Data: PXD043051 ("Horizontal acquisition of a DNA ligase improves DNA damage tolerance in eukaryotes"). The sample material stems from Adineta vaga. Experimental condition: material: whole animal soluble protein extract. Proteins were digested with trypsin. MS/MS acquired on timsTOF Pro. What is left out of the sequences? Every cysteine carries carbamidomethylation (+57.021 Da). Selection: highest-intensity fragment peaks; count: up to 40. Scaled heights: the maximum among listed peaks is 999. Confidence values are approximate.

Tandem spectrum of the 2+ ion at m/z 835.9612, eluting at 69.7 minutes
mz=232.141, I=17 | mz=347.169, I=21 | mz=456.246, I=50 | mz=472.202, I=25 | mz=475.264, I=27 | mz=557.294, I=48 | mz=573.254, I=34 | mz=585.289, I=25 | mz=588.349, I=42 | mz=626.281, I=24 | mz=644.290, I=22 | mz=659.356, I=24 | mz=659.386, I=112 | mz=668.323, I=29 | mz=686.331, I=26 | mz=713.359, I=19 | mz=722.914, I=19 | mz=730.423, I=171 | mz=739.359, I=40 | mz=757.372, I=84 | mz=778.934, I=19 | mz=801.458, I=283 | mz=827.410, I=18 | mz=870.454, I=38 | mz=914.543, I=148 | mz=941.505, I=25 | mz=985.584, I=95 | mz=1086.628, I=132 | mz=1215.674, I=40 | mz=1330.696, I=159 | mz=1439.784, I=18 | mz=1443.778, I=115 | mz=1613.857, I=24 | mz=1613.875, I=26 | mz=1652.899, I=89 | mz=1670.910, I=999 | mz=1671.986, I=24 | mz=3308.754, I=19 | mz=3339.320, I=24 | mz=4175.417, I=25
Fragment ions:
- 232.141: y(2)
- 347.169: y(3)
- 475.264: y(4)
- 588.349: y(5)
- 659.386: y(6)
- 730.423: y(7)
- 801.458: y(8)
- 914.543: y(9)
- 985.584: y(10)
- 1086.628: y(11)
- 1215.674: y(12)
- 1330.696: y(13)
- 1443.778: y(14)
- 778.934: y(15)²⁺
- 1613.875: y(16)
- 456.246: b(5)
- 585.289: b(6)
- 686.331: b(7)
- 757.372: b(8)
- 870.454: b(9)
- 941.505: b(10)
- 1439.784: b(15)
- 668.323: b(7)-H2O
- 739.359: b(8)-H2O
- 557.294: a(6)
- 1670.910: p
Likeliest peptide: GGLIDETALAAALKDGR 99%
Mods: none | Chemical formula: C71H123N21O25 | Mass error: +4.8 ppm | Backbone bonds with an ion: 15 of 16 | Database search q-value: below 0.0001 | Order not shown by the fragments: G16-R17